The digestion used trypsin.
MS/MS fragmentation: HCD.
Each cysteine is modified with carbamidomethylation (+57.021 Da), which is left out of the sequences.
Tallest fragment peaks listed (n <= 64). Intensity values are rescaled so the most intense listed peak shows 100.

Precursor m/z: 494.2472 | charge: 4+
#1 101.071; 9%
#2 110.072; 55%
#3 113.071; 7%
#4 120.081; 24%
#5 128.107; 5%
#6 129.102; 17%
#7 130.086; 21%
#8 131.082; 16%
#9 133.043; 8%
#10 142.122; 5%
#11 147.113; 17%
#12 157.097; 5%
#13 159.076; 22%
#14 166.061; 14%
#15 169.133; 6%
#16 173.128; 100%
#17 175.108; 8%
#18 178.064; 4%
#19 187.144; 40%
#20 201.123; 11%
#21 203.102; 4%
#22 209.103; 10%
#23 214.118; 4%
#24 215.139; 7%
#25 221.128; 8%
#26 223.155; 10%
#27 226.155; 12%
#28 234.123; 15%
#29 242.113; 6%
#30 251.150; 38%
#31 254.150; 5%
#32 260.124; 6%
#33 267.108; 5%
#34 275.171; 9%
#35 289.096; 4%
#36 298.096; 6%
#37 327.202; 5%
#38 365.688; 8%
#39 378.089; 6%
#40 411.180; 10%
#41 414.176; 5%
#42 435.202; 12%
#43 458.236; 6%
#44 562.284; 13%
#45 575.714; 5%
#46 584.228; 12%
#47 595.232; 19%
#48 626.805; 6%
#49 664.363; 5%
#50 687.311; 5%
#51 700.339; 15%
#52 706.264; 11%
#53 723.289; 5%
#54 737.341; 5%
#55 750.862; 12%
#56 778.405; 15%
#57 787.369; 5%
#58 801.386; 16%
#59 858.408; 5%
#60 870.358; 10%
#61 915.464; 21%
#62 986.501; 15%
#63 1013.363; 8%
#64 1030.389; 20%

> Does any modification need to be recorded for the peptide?
No modifications to list.

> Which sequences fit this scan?
TGTITTFEHAHNMRVMK (0.99)

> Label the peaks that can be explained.
147.113 = y1 | 664.363 = y5 | 778.405 = y6 | 915.464 = y7 | 458.236 = y7++ | 986.501 = y8 | 562.284 = y9++ | 626.805 = y10++ | 700.339 = y11++ | 750.862 = y12++ | 801.386 = y13++ | 159.076 = b2 | 260.124 = b3 | 129.102 = y1-H2O | 130.086 = y1-NH3 | 242.113 = b3-H2O | 131.082 = a2 | 414.176 = int. FEH | 110.072 = imm H | 120.081 = imm F